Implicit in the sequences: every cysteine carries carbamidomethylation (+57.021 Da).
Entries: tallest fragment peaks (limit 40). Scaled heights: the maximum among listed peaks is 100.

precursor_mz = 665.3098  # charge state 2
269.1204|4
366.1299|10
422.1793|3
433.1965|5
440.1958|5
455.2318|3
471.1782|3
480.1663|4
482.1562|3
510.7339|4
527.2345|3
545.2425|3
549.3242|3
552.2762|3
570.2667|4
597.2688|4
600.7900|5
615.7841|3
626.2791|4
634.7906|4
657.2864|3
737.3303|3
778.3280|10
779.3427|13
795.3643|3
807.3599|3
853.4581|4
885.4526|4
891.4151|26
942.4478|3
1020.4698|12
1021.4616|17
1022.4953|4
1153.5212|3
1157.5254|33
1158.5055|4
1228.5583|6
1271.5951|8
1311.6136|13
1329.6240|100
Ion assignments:
y3 433.1965
y6 778.3280
y7 891.4151
y8 1020.4698
y8++ 510.7339
y9 1157.5254
y10 1228.5583
b5 552.2762
y9-H2O++ 570.2667
Peptide candidates:
1. TAHEIMVDEER, confident
Modifications: none
Formula: C54H88N16O21S
Calculated monoisotopic mass: 1328.6031 Da
Bonds covered: 6 of 10
Residues the ladder does not order: M6-D8, E9-R11

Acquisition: Species sampled: Mus musculus. Conditions of this sample: material: sperm from caudal epididymis; time: 8 weeks old; multiplexed genotypes: Tmem232 knockout and wild type. Cleavage enzyme: trypsin. The experiment used timsTOF Pro as its mass spectrometer. Peaks come from MaxQuant's processed lists, in which most multiply charged fragments are given as 1+.